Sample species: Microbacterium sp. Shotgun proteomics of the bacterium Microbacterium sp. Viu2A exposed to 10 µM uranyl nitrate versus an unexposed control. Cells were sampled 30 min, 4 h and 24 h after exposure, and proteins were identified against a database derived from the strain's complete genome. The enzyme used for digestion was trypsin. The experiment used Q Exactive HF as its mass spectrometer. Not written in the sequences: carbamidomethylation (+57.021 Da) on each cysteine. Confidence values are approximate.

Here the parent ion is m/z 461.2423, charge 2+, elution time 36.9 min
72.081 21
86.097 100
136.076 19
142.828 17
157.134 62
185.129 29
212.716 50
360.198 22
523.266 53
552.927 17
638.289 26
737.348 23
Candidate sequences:
#1 LAVDYGAGR 0.99
Chemical formula: C40H64N12O13
Theoretical neutral mass: 920.4716 Da
Precursor error: -1.7 ppm
Bond coverage: 4 of 8
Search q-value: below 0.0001
Neutral mass: 920.470 Da
Identified fragments: imm. V 72.081, imm. L/I 86.097, imm. Y 136.076, a2 157.134, b2 185.129, y4 360.198, y5 523.266, y6 638.289, y7 737.348